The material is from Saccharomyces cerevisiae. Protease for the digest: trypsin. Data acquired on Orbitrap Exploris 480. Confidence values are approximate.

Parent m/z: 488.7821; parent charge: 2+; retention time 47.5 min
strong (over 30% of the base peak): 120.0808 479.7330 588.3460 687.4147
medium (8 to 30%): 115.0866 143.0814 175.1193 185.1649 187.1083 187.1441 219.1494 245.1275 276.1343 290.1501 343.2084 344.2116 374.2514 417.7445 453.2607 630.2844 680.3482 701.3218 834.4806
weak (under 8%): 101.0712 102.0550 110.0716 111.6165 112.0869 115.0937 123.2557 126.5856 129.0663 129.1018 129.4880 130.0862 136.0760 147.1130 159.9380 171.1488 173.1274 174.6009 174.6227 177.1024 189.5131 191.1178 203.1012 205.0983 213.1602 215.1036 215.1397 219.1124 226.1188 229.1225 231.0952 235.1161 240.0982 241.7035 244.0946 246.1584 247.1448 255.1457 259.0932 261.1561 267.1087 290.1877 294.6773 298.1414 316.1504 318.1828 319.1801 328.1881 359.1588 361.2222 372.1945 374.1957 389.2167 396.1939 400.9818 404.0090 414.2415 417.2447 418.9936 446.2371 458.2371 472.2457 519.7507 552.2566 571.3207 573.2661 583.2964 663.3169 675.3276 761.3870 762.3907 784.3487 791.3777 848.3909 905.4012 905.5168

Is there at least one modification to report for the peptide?
None to report.

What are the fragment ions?
112.0869: imm. R-NH3 | 115.0866: a2 | 120.0808: imm. F | 143.0814: b2 | 175.1193: y1 | 187.1083: VD-CO internal | 191.1178: AF-CO internal | 215.1036: VD internal | 219.1124: AF internal | 219.1494: FV-CO internal | 246.1584: y2 | 247.1448: FV internal | 290.1501: b3 | 294.6773: y5++ | 318.1828: AFV internal | 344.2116: y6++ | 361.2222: a4 | 374.2514: y3 | 389.2167: b4 | 417.7445: y7++ | 453.2607: y8++ | 472.2457: y4-NH3 | 571.3207: y5-NH3 | 588.3460: y5 | 687.4147: y6 | 834.4806: y7 | 905.5168: y8

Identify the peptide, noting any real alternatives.
- AAFVVDKAR (99%)
Likely interfering peptide: LVDVTEQPHANNK [z=3] - 147.1130: y1 | 213.1602: b2 | 261.1561: y2 | 328.1881: b3 | 446.2371: y4 | 583.2964: y5 | 680.3482: y6